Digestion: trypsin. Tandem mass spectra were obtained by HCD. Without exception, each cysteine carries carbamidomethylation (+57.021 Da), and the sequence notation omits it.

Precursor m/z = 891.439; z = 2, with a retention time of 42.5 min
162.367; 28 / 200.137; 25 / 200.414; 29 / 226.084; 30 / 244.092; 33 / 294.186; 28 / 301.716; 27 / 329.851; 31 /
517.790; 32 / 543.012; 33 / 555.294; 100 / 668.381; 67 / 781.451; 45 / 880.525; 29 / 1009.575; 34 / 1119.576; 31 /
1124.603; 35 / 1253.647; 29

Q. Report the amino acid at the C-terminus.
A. Residue: lysine (K).

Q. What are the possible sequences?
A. GDIENEDEVIINFFK - confident, 99%

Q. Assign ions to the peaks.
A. 555.294 y4, 668.381 y5, 781.451 y6, 1124.603 y9, 1009.575 y8, 244.092 internal-EN, 226.084 internal-EN-H2O, 1253.647 y10, 880.525 y7, 294.186 y2

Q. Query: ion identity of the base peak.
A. Peak m/z 555.294 -> y4: the last 4 residues (NFFK), charge 1+.

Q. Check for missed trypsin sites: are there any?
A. None.

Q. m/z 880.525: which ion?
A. m/z 880.525 is labelled y7, which refers to the last 7 residues (VIINFFK), charge 1+.

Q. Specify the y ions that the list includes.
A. y2, y4, y5, y6, y7, y8, y9 and y10.